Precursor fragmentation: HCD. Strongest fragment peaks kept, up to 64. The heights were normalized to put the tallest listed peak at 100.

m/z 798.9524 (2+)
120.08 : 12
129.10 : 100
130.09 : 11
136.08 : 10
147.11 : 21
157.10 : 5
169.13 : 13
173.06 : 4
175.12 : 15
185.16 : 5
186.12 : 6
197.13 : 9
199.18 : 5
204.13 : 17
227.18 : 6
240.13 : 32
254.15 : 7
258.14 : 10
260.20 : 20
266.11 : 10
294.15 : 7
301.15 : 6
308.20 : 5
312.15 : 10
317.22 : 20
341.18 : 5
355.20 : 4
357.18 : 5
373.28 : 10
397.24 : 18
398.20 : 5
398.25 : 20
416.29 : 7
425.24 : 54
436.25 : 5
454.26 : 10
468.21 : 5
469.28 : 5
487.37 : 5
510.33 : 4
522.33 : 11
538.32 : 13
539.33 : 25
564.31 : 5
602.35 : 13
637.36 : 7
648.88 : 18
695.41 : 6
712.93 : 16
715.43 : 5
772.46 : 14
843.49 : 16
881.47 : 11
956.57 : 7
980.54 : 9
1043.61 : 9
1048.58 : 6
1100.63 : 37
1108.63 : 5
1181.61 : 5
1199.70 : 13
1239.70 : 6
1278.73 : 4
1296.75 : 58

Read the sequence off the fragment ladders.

The precursor ion (m/z 798.9524, charge 2+) has a neutral mass of 1595.890 Da.

From the C-terminus, the y series, with water plus one proton (19.018) as its origin:
y1 147.11: +128.09 = K
y2 204.13: +57.02 = G
y3 317.22: +113.09 = L/I
y4 416.29: +99.07 = V
y 602.35: +186.06 = possibly W, or A + D, or E + G
y 715.43: +113.08 = L/I
y 772.46: +57.03 = G
y 843.49: +71.03 = A
y 956.57: +113.08 = L/I
y 1043.61: +87.04 = S
y 1100.63: +57.02 = G
y 1199.70: +99.07 = V
y 1296.75: +97.05 = P
From the end of the y ladder to the whole peptide (MH+): 300.15 = an unresolved gap

b ions: N-terminus first, starting mass one proton (1.007):
b 173.06: +172.05 = possibly D + G
b 301.15: +128.09 = K
b 398.20: +97.05 = P
b 1181.61: +783.41 = an unresolved gap

Partial sequence: {172.05}KPVGSLAGL{186.06}VLGK. I and L are not distinguished.

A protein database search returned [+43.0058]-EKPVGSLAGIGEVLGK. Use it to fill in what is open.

172.05: [+43.0058]-E, 172.048 by calculation
186.06: GE, 186.064 by calculation
Total: 1595.888 Da calculated, 1595.890 Da from the precursor.

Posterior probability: 0.99
What each peak is: 147.11 is y1 | 204.13 is y2 | 317.22 is y3 | 416.29 is y4 | 602.35 is y6 | 715.43 is y7 | 772.46 is y8 | 843.49 is y9 | 956.57 is y10 | 1043.61 is y11 | 1100.63 is y12 | 1199.70 is y13 | 1296.75 is y14 | 648.88 is y14^2 | 712.93 is y15^2 | 173.06 is b1 | 301.15 is b2 | 398.20 is b3 | 1181.61 is b12 | 129.10 is y1-18 | 130.09 is y1-17 | 186.12 is y2-18 | 240.13 is int GSL-18 | 254.15 is int PVG | 258.14 is int GSL | 341.18 is int PVGS | 357.18 is int GIGE | 454.26 is int PVGSL